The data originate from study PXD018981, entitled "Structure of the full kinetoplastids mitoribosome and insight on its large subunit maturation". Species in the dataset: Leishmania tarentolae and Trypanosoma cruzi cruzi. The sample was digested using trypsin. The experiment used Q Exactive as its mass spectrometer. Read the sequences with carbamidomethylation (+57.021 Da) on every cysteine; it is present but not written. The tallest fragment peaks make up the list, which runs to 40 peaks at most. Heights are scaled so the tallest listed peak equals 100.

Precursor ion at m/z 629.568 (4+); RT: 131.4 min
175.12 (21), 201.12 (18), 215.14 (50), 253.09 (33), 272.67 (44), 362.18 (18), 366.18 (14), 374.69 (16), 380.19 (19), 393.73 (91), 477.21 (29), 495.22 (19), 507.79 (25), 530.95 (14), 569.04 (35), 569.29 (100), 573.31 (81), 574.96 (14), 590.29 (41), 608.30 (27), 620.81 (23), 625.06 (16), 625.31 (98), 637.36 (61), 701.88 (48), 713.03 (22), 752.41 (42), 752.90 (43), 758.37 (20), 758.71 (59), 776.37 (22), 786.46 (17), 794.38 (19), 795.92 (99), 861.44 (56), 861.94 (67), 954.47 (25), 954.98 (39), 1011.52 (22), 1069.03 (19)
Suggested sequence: EIHDLWMSTEKMLDLENRVR - 0.99
Formula: C108H175N31O34S2
Calculated mass: 2514.2359 Da
Explained intensity: 81%
Bond coverage: 14 of 19
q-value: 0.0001
Source protein: Uncharacterized protein (ECC02_009156, A0A7J6XUY3)
Protein positions: 63-82
Protein's organism: Trypanosoma cruzi
Measured neutral mass: 2514.243 Da
Ion assignments:
y1 +R 175.12
y4++ +NRV 272.67
y6 +LE 786.46
y6++ 393.73
y8++ +LD 507.79
y9++ +M 573.31
y10++ +K 637.36
y11++ +E 701.88
y12++ +T 752.41
y13++ +S 795.92
y13+++ 530.95
y14++ +M 861.44
y15++ +W 954.47
y18+++ +HDL 758.37
y18++++ 569.04
b3 +EIH 380.19
b4 +D 495.22
b5 +L 608.30
b6 +W 794.38
b3-H2O 362.18
b4-H2O 477.21
b5-H2O 590.29
b6-H2O 776.37
a2 215.14
precursor-H2O++++ 625.06
precursor-NH3++++ 625.31
internal HD 253.09
internal IHD 366.18
y12++ 13C 752.90
y14++ 13C 861.94
y15++ 13C 954.98